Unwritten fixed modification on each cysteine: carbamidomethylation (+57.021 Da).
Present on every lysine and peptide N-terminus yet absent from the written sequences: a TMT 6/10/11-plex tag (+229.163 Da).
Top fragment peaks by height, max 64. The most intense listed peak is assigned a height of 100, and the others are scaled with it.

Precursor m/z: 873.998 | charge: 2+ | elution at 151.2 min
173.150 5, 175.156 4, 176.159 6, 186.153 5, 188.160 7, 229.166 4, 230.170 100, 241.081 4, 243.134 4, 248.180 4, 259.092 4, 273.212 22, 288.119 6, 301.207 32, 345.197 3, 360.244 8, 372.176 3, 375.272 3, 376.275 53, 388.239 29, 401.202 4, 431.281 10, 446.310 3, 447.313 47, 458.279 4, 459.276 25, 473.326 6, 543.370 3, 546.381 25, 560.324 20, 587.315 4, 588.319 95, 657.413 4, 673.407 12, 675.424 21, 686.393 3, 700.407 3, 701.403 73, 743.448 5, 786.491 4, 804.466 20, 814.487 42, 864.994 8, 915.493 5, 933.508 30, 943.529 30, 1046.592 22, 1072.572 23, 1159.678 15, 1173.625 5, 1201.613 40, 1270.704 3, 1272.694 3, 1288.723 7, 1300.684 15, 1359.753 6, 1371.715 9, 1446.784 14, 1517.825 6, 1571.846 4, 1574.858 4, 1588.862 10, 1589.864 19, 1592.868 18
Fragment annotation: 376.275 y1 | 447.313 y2 | 546.381 y3 | 675.424 y4 | 804.466 y5 | 933.508 y6 | 1046.592 y7 | 1159.678 y8 | 1288.723 y9 | 1359.753 y10 | 1446.784 y11 | 301.207 b1 | 388.239 b2 | 459.276 b3 | 588.319 b4 | 701.403 b5 | 814.487 b6 | 943.529 b7 | 1072.572 b8 | 1201.613 b9 | 1300.684 b10 | 1371.715 b11 | 657.413 y4-H2O | 915.493 y6-H2O | 1270.704 y9-H2O | 273.212 a1 | 360.244 a2 | 431.281 a3 | 560.324 a4 | 673.407 a5 | 786.491 a6 | 1173.625 a9 | 1272.694 a10 | 864.994 precursor-H2O²⁺ | 241.081 int EE-H2O | 243.134 int EL | 259.092 int EE | 288.119 int SAE | 372.176 int IEE | 401.202 int SAEL | 230.170 intact tag
Matches:
1. ASAELIEEEVAK: 99%
Modifications: only the fixed ones | Formula: C71[13C]8H133N15[15N]2O26 | Monoisotopic mass: 1745.9817 Da | Intensity explained: 87% | Backbone bonds with an ion: 11 of 11 | Protein match: Histidine--tRNA ligase, cytoplasmic (HARS1, P12081) | Observed mass: 1745.981 Da

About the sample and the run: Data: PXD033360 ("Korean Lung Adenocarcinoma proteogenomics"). Biological source: Homo sapiens. The sample: material: lung tissue; clinical group: never-smoker lung adenocarcinoma without EGFR or ALK alteration; extract: tryptic peptides, high-pH reversed-phase fraction, global proteome; fraction: 14. Enzyme used for proteolysis: trypsin. Data were collected with HCD fragmentation on Q Exactive.